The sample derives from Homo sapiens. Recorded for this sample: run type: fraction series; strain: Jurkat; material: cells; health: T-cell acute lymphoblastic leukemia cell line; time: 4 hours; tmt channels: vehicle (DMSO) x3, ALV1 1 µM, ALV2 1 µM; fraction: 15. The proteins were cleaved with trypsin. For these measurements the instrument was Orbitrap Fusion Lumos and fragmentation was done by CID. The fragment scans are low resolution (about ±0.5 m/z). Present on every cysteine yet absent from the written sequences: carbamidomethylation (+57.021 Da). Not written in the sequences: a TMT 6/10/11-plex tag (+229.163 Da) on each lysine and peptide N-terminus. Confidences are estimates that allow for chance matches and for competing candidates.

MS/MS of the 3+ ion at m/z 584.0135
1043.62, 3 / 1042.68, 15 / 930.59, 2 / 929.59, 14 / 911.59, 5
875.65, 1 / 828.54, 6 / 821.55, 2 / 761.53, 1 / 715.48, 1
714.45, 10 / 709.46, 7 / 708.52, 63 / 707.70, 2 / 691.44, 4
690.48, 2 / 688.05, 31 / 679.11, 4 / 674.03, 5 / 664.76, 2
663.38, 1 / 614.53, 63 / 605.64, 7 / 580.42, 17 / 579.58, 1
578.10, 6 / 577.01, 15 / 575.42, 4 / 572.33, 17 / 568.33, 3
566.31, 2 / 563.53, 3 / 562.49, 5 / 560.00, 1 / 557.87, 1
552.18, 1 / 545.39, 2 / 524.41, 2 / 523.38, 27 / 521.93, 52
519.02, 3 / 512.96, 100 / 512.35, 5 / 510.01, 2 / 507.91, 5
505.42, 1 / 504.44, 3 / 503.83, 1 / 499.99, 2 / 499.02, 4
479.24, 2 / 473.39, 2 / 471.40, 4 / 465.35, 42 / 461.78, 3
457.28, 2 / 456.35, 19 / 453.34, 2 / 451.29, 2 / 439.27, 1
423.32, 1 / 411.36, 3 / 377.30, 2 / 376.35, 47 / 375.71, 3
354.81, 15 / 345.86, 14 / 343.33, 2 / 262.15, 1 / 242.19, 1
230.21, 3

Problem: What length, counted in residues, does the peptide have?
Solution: Number of residues: 12.

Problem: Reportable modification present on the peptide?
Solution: Modifications to report: none.

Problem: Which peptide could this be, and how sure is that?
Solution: LQSGVNTLQGFK
Certainty: very high
Also possible: nothing close

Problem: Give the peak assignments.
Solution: 512.96 [b8-H2O++] | 614.53 [b10++] | 708.52 [y4+] | 521.93 [b8++] | 376.35 [y1+] | 465.35 [b7++] | 688.05 [b11++] | 523.38 [y2+] | 456.35 [b7-H2O++] | 580.42 [y3+] | 1042.68 [b8+] | 354.81 [y4++] | 577.01 [b9-H2O++] | 929.59 [b7+] | 714.45 [b5+] | 709.46 [y4+ 13C] | 828.54 [b6+] | 911.59 [b7-H2O+] | 562.49 [y3-H2O+] | 691.44 [y4-NH3+] | 471.40 [b2+] | 411.36 [y5++] | 461.78 [y6++] | 568.33 [y8++] | 1043.62 [b8+ 13C] | 519.02 [y7++] | 377.30 [y1+ 13C] | 821.55 [y5+] | 690.48 [y4-H2O+] | 524.41 [y2+ 13C] | 930.59 [b7+ 13C] | 715.48 [b5+ 13C]